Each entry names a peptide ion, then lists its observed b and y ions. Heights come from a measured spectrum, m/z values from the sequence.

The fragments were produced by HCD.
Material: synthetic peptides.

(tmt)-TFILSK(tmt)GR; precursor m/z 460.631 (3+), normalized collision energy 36
mz: 175.119, int: 44 [y1]
mz: 232.140, int: 8 [y2]
mz: 295.203, int: 4 [y3++]
mz: 331.218, int: 32 [b1]
mz: 338.719, int: 12 [y4++]
mz: 395.261, int: 13 [y5++]
mz: 451.803, int: 16 [y6++]
mz: 478.286, int: 100 [b2]
mz: 525.337, int: 47 [y7++]
mz: 574.876, int: 28 [b6++]
mz: 591.370, int: 92 [b3]
mz: 603.387, int: 53 [b7++]
mz: 676.430, int: 17 [y4]
mz: 704.454, int: 23 [b4]
mz: 789.514, int: 20 [y5]
mz: 791.486, int: 9 [b5]
mz: 902.598, int: 9 [y6]

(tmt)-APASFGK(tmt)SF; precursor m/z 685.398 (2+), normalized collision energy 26
mz: 301.207, int: 59 [b1]
mz: 398.260, int: 2 [b2]
mz: 469.297, int: 3 [b3]
mz: 535.298, int: 15 [y8++]
mz: 556.329, int: 4 [b4]
mz: 559.342, int: 11 [b7++]
mz: 602.858, int: 13 [b8++]
mz: 610.376, int: 2 [y3]
mz: 667.398, int: 8 [y4]
mz: 703.398, int: 6 [b5]
mz: 760.419, int: 1 [b6]
mz: 814.466, int: 7 [y5]
mz: 901.498, int: 9 [y6]
mz: 972.535, int: 4 [y7]
mz: 1069.588, int: 100 [y8]

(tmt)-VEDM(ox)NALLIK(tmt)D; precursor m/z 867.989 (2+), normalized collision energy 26
mz: 329.239, int: 16 [b1]
mz: 458.281, int: 15 [b2]
mz: 491.303, int: 30 [y2]
mz: 573.308, int: 53 [b3]
mz: 604.387, int: 21 [y3]
mz: 717.471, int: 17 [y4]
mz: 720.344, int: 5 [b4]
mz: 801.470, int: 100 [b10++]
mz: 830.555, int: 14 [y5]
mz: 834.386, int: 5 [b5]
mz: 901.592, int: 8 [y6]
mz: 905.424, int: 11 [b6]
mz: 1015.635, int: 6 [y7]
mz: 1018.508, int: 13 [b7]
mz: 1131.592, int: 15 [b8]
mz: 1162.670, int: 29 [y8]
mz: 1244.676, int: 18 [b9]
mz: 1277.697, int: 9 [y9]
mz: 1406.740, int: 14 [y10]

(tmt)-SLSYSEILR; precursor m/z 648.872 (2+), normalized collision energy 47
mz: 175.119, int: 100 [y1]
mz: 288.203, int: 15 [y2]
mz: 317.202, int: 49 [b1]
mz: 401.287, int: 22 [y3]
mz: 430.286, int: 34 [b2]
mz: 517.318, int: 65 [b3]
mz: 530.330, int: 4 [y4]
mz: 617.362, int: 6 [y5]
mz: 680.382, int: 36 [b4]
mz: 767.414, int: 40 [b5]
mz: 780.425, int: 5 [y6]
mz: 867.457, int: 7 [y7]
mz: 896.456, int: 27 [b6]
mz: 980.541, int: 3 [y8]
mz: 1009.540, int: 2 [b7]

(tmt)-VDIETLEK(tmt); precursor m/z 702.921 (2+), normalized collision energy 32
mz: 329.239, int: 38 [b1]
mz: 376.276, int: 48 [y1]
mz: 444.266, int: 100 [b2]
mz: 505.318, int: 26 [y2]
mz: 557.350, int: 21 [b3]
mz: 618.402, int: 18 [y3]
mz: 686.392, int: 38 [b4]
mz: 719.450, int: 36 [y4]
mz: 787.440, int: 21 [b5]
mz: 848.493, int: 30 [y5]
mz: 900.524, int: 17 [b6]
mz: 961.577, int: 48 [y6]
mz: 1029.567, int: 28 [b7]
mz: 1076.604, int: 41 [y7]

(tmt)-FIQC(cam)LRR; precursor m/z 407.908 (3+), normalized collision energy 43
mz: 175.119, int: 91 [y1]
mz: 222.656, int: 2 [y3++]
mz: 302.671, int: 2 [y4++]
mz: 331.220, int: 2 [y2]
mz: 366.700, int: 3 [y5++]
mz: 377.239, int: 100 [b1]
mz: 423.242, int: 8 [y6++]
mz: 444.304, int: 2 [y3]
mz: 490.323, int: 27 [b2]
mz: 604.335, int: 2 [y4]
mz: 618.381, int: 9 [b3]
mz: 732.393, int: 2 [y5]
mz: 778.412, int: 1 [b4]

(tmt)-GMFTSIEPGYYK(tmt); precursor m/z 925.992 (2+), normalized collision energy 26
mz: 287.192, int: 4 [b1]
mz: 376.276, int: 23 [y1]
mz: 418.232, int: 15 [b2]
mz: 539.339, int: 19 [y2]
mz: 565.301, int: 19 [b3]
mz: 666.348, int: 15 [b4]
mz: 702.402, int: 4 [y3]
mz: 753.380, int: 15 [b5]
mz: 759.424, int: 4 [y4]
mz: 856.477, int: 100 [y5]
mz: 866.464, int: 27 [b6]
mz: 985.519, int: 27 [y6]
mz: 995.507, int: 81 [b7]
mz: 1098.603, int: 8 [y7]
mz: 1185.635, int: 15 [y8]
mz: 1286.683, int: 12 [y9]
mz: 1312.645, int: 8 [b10]
mz: 1433.751, int: 8 [y10]
mz: 1475.708, int: 8 [b11]

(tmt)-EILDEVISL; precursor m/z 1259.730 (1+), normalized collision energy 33
mz: 359.213, int: 35 [b1]
mz: 472.297, int: 35 [b2]
mz: 585.381, int: 24 [b3]
mz: 700.408, int: 76 [b4]
mz: 829.450, int: 100 [b5]
mz: 901.524, int: 1 [y8]
mz: 928.519, int: 77 [b6]
mz: 1041.603, int: 31 [b7]
mz: 1128.635, int: 13 [b8]

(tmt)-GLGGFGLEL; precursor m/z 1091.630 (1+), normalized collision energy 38
mz: 261.145, int: 1 [y2]
mz: 287.192, int: 100 [b1]
mz: 400.276, int: 65 [b2]
mz: 457.297, int: 60 [b3]
mz: 514.319, int: 88 [b4]
mz: 661.387, int: 53 [b5]
mz: 718.409, int: 96 [b6]
mz: 831.493, int: 31 [b7]
mz: 960.535, int: 25 [b8]